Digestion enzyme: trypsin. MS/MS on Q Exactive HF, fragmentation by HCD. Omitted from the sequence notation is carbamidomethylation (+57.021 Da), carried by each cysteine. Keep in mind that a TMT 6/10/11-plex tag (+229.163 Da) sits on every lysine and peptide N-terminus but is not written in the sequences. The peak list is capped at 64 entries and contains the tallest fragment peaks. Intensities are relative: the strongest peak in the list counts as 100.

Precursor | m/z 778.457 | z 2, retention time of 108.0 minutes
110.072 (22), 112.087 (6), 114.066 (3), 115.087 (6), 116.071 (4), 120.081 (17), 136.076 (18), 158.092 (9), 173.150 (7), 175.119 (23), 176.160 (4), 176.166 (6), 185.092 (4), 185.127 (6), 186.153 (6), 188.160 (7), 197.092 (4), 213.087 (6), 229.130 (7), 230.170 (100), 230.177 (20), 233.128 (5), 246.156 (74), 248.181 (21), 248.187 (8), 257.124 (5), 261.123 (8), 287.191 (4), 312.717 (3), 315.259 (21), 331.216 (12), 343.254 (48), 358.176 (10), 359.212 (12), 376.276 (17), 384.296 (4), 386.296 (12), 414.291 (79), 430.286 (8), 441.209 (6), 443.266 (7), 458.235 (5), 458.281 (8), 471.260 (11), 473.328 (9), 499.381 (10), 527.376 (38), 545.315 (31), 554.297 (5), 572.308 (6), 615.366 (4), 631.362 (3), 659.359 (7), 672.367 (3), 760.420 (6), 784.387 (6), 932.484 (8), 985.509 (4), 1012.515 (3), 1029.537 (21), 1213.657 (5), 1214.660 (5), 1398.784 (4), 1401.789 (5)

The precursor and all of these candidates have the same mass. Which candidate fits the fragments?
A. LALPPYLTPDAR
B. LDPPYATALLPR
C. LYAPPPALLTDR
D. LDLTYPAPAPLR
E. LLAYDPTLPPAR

(A)

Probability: 99%
Peak assignments: R-NH3 immonium 112.09; Y immonium 136.08; y1-NH3 158.09; y1 175.12; int(PD-CO) 185.09; int(AL) 185.13; int(PD) 213.09; y2-NH3 229.13; cleaved tag 230.17; int(PY-CO) 233.13; y2 246.16; int(PY) 261.12; a1 315.26; b1 343.25; int(PPY) 358.18; a2 386.30; b2 414.29; y4-NH3 441.21; y4 458.24; int(LPPY) 471.26; a3 499.38; b3 527.38; int(PPYLT) 572.31; y6 672.37; y8 932.48; y9-NH3 1012.52; y9 1029.54; y11 1213.66; y11 M+1 1214.66